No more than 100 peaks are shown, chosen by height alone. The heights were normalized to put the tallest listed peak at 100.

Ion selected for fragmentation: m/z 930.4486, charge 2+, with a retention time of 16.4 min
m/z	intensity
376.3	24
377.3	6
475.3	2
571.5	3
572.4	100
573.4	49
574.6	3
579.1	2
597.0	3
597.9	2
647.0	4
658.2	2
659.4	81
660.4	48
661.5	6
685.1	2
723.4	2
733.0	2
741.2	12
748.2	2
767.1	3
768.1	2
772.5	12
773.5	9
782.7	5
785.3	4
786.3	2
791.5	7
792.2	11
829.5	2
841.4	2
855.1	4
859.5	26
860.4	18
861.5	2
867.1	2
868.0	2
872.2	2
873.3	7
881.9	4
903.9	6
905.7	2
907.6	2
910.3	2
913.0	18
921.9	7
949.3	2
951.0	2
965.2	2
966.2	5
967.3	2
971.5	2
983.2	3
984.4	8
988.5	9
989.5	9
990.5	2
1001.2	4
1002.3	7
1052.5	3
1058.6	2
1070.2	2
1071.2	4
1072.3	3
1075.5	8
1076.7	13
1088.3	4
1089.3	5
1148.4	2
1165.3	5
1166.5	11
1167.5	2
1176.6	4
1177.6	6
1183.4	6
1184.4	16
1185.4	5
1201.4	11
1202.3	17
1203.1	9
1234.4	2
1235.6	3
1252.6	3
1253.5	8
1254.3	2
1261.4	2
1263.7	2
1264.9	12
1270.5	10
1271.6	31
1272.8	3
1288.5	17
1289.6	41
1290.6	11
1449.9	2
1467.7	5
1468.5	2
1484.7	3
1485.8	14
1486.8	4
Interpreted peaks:
| m/z | ion |
|---|---|
| 376.3 | y1 |
| 475.3 | y2 |
| 572.4 | y3 |
| 659.4 | y4 |
| 772.5 | y5 |
| 859.5 | y6 |
| 988.5 | y7 |
| 1176.6 | y9 |
| 1263.7 | y10 |
| 741.2 | y12++ |
| 791.5 | y13++ |
| 785.3 | b7 |
| 1201.4 | b11 |
| 1288.5 | b12 |
| 1484.7 | b14 |
| 579.1 | b5-H2O |
| 1183.4 | b11-H2O |
| 1184.4 | b11-NH3 |
| 1270.5 | b12-H2O |
| 377.3 | y1 isotope |
| 573.4 | y3 isotope |
| 786.3 | b7 isotope |
| 860.4 | y6 isotope |
| 1185.4 | b11-NH3 isotope |
Best candidate: DYTGC(+57.02)STSESLSPVK(+229.16) - 99%
Mods: carbamidomethylation on C5 and a TMT 6/10/11-plex tag on K15; Formula: C75[13C]4H127N18[15N]O30S; Precursor error: +0.3 ppm; Share of listed intensity explained: 48%; Bond coverage: 12 of 14; Neutral mass: 1858.883 Da

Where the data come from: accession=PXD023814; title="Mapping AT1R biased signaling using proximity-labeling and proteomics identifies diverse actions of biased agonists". Species sampled: Homo sapiens. Digestion protease: trypsin. MS/MS fragmentation: CID. Low-resolution MS/MS; allow 0.5 m/z on fragment masses.